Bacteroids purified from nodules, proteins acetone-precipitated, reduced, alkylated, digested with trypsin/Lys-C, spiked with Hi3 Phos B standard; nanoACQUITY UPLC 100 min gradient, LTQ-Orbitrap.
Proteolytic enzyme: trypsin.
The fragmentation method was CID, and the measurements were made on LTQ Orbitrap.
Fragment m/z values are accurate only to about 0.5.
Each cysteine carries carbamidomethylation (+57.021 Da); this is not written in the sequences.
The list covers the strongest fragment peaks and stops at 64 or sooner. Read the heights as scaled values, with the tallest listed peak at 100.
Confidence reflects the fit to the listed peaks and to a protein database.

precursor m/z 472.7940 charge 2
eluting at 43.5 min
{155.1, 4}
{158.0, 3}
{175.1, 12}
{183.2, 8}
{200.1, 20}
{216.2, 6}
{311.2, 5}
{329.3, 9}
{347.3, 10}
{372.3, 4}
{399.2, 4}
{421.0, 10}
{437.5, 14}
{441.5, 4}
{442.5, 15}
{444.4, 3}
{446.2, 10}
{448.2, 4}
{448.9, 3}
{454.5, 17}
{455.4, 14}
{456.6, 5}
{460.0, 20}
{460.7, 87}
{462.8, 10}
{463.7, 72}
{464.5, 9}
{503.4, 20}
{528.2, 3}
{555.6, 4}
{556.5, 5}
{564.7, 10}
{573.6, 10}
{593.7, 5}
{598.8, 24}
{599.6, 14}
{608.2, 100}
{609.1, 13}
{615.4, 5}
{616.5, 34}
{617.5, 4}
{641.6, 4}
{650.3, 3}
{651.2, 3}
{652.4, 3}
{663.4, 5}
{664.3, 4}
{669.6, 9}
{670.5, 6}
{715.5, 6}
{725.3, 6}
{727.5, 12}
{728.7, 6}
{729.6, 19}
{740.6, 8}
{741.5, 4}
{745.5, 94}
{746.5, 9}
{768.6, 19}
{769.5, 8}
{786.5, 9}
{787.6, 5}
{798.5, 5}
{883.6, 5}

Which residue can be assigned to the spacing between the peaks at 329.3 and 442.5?
Gap 113.2: leucine or isoleucine (L/I), residue mass 113.1.

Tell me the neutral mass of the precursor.
With 1.00728 as the proton mass, (m/z − 1.00728) × 2 = 943.573 Da.

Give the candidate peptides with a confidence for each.
AKELGVSLK (0.99)

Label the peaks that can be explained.
y3 (347.3), y4 (446.2), y5 (503.4), y6 (616.5), y7 (745.5), y8 2+ (437.5), b2 (200.1), b3 (329.3), b4 (442.5), b8 (798.5), y7-H2O (727.5), b2-NH3 (183.2), b3-H2O (311.2), precursor-H2O 2+ (463.7), y6 iso1 (617.5), y7-H2O iso1 (728.7), y7 iso1 (746.5)

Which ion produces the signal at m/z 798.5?
Assignment for m/z 798.5: b8, i.e. the first 8 residues (AKELGVSL), charge 1+.

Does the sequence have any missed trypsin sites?
The count is 1, after K2.

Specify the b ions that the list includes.
b2, b3, b4 and b8.

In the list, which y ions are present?
y3, y4, y5, y6, y7 and y8.